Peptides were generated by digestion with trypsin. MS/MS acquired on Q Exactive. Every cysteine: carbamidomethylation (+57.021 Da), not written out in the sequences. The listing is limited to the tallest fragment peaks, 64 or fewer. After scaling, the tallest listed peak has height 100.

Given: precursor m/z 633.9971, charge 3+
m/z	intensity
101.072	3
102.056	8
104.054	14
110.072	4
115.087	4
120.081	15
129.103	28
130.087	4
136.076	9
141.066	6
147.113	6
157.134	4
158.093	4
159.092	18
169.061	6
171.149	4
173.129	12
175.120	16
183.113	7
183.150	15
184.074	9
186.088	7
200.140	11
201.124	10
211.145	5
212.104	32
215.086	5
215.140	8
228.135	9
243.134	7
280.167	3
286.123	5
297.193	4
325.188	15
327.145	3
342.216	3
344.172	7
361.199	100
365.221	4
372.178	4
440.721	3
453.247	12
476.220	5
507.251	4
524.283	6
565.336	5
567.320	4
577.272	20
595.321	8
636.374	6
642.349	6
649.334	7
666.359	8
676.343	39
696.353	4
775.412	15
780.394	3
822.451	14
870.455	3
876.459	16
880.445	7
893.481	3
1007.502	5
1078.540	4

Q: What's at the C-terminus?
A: R (arginine).

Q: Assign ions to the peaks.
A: 101.072 is Imm-Q | 104.054 is Imm-M | 158.093 is y1-NH3+ | 159.092 is Imm-W | 173.129 is int(TV-CO) | 175.120 is y1+ | 183.113 is int(TV-H2O) | 183.150 is int(IP-CO) | 200.140 is a3+ | 201.124 is int(TV) | 211.145 is int(IP) | 212.104 is int(PN) | 228.135 is b3+ | 297.193 is a4+ | 325.188 is b4+ | 344.172 is y2-NH3+ | 361.199 is y2+ | 453.247 is int(PNIQ) | 524.283 is int(PNIQA) | 577.272 is y4+ | 595.321 is int(PNIQAA) | 676.343 is y5+ | 775.412 is y6+ | 822.451 is b9+ | 876.459 is y7+ | 893.481 is b10+ | 1007.502 is y8+ | 1078.540 is y9+

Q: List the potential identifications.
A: GGIPNIQAAAMTVVTDWR [99%]

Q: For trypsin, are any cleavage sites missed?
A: The peptide contains none.

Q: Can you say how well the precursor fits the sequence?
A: theoretical_mz=633.9964; error=+1.2 ppm.

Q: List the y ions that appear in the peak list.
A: y1, y2, y4, y5, y6, y7, y8 and y9.